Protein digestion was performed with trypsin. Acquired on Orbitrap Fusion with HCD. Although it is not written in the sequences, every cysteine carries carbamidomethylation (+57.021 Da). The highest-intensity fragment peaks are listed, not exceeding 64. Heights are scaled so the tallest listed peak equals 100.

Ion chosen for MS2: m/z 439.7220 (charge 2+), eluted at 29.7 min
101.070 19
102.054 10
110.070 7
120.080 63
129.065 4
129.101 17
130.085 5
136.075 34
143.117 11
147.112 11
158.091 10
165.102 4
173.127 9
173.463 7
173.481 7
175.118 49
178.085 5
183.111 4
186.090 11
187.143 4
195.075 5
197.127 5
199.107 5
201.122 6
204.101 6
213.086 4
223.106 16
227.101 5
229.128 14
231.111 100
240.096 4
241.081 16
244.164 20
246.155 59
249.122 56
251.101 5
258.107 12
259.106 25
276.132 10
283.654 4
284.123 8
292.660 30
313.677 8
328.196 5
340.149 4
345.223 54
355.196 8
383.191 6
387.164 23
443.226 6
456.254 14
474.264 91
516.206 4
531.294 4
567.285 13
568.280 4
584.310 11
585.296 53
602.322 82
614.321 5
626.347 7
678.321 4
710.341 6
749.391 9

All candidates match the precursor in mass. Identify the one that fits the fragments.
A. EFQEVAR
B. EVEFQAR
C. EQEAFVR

Candidate A. The b and y ions that match come to 6 for A, 3 for B and 3 for C.

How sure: high
Ion assignments: {"imm(Q)": 101.070, "a1": 102.054, "imm(F)": 120.080, "y1-17": 158.091, "y1": 175.118, "y2-17": 229.128, "int QE-18": 240.096, "y2": 246.155, "a2": 249.122, "int QE": 258.107, "b2-18": 259.106, "int FQ": 276.132, "y5-18(2+)": 292.660, "y3-17": 328.196, "y3": 345.223, "b3-18": 387.164, "y4-18": 456.254, "y4": 474.264, "b4-18": 516.206, "y5-18": 584.310, "y5-17": 585.296, "y5": 602.322, "y6": 749.391}